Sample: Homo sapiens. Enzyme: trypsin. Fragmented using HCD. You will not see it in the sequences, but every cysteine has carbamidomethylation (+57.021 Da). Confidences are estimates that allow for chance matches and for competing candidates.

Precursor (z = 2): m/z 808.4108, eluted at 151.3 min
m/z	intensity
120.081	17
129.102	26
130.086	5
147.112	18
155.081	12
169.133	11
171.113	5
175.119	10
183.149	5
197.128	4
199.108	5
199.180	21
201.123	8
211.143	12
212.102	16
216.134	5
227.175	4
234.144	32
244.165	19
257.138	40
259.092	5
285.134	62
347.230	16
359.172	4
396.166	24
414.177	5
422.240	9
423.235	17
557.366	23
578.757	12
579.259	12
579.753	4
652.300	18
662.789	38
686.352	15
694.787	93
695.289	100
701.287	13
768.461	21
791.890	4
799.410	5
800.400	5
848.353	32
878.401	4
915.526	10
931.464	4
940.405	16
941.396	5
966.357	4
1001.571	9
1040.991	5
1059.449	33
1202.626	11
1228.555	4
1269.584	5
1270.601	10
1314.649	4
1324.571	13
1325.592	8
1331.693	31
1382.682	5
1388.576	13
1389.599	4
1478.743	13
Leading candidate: HFEGTEFPNPLISK
Reliability: 99%
Formula: C75H110N18O22
Calculated mass: 1614.8042 Da
Matched intensity: 55%
Bond coverage: 10 of 13
Protein's organism: Homo sapiens
Neutral mass: 1614.807 Da
Stretches of unproven order: G4-E6, P8-N9
Peaks accounted for:
ion	m/z
y1	147.112
y2	234.144
y3	347.230
y5	557.366
y7	768.461
y8	915.526
y11	1202.626
y12	1331.693
y13	1478.743
b2	285.134
b3	414.177
b6	701.287
b7	848.353
b9	1059.449
b10(2+)	578.757
b11	1269.584
b12	1382.682
y1-H2O	129.102
y1-NH3	130.086
y2-H2O	216.134
y12-NH3	1314.649
b3-H2O	396.166
a2	257.138
precursor-H2O(2+)	799.410
int(PL-CO)	183.149
int(LI-CO)	199.180
int(IS)	201.123
int(PL)	211.143
int(PN)	212.102
int(LI)	227.175
int(FPN)	359.172
int(PNPL)	422.240
Imm-F	120.081
b10(2+) iso1	579.259